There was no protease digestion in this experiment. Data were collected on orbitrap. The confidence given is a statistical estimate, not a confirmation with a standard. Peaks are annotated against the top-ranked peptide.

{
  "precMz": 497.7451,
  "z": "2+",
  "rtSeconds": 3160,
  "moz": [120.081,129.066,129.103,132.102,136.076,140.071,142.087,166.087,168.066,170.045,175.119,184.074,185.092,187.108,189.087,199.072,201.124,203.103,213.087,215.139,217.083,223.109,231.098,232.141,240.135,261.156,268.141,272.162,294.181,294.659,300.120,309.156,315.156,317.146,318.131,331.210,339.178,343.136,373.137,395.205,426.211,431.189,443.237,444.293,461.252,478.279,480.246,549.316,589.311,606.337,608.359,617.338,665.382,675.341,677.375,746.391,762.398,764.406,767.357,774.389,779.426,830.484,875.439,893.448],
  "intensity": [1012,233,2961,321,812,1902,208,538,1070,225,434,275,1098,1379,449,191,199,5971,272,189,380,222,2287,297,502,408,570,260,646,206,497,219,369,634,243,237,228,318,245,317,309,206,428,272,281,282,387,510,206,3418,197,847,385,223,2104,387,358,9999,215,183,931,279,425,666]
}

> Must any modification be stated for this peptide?
No reportable modification.

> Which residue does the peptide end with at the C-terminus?
F = phenylalanine.

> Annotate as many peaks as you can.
[(166.087, "y1 +F"), (294.181, "y2 +K"), (480.246, "y4 +GE"), (893.448, "y8"), (231.098, "b2 +TE"), (746.391, "y7-H2O"), (213.087, "b2-H2O"), (203.103, "a2"), (120.081, "immonium F")]

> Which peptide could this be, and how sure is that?
TEGNIGEKF [99%]

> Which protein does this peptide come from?
Protocadherin Fat 1 (FAT1, Q14517), residues 1919 to 1927.

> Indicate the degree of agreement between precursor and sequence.
m/z calculated: 497.7456. Resulting error: -1.1 ppm.

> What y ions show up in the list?
y1, y2, y4 and y8.